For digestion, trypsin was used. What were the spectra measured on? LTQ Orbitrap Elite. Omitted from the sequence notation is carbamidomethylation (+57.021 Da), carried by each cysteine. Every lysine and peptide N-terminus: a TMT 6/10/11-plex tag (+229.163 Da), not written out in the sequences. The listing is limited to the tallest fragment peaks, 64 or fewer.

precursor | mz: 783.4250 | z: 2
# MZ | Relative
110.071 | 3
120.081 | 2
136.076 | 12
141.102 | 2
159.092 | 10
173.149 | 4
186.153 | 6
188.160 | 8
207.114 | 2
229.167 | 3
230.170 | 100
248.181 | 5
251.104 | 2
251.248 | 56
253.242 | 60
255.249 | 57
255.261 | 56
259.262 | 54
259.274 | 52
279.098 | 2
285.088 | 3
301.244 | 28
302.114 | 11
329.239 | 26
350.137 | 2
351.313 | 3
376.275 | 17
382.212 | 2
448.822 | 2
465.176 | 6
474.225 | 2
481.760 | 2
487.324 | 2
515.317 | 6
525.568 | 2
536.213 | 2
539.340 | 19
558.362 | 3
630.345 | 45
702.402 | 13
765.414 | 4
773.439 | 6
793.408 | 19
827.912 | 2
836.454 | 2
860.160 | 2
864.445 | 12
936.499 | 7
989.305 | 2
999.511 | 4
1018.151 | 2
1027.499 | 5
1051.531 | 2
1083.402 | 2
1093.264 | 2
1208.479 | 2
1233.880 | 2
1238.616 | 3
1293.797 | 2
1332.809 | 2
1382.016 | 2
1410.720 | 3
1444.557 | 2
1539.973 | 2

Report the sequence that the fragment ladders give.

Precursor at m/z 783.4250 and 2+, hence neutral mass 1564.835 Da.

Here is the y series, read from the C-terminus and starting from water plus a proton (19.018):
y1 376.275: +357.257 = K(+229.16)
y2 539.340: +163.065 = Y
y3 702.402: +163.062 = Y
y4 773.439: +71.037 = A
y5 936.499: +163.060 = Y
y6 1051.531: +115.032 = D
The gap from the last y ion to the whole peptide (MH+) is 514.31, which corresponds to a gap consistent with E + R, or V + W, after taking off the terminal +229.16

Start at 1.007 (a proton) and follow the b series from the N-terminus:
b1 329.239: +328.232 = V with the terminal +229.16
b2 515.317: +186.078 = W
b3 630.345: +115.028 = D
b4 793.408: +163.063 = Y
b5 864.445: +71.037 = A
b6 1027.499: +163.054 = Y
Whole peptide (MH+, less water) minus the last b ion: 520.33 = a gap consistent with K(+229.16) + Y

Match = VWDYAYYK, mass (calc.) = 1564.833 Da.

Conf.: secure, 99%
Fragment ions: 376.275 is y1+, 539.340 is y2+, 702.402 is y3+, 773.439 is y4+, 936.499 is y5+, 1051.531 is y6+, 329.239 is b1+, 515.317 is b2+, 630.345 is b3+, 793.408 is b4+, 864.445 is b5+, 1027.499 is b6+, 301.244 is a1+, 487.324 is a2+, 765.414 is a4+, 836.454 is a5+, 999.511 is a6+, 350.137 is internal DYA, 465.176 is internal WDY, 536.213 is internal WDYA, 136.076 is imm. Y, 159.092 is imm. W, 230.170 is whole tag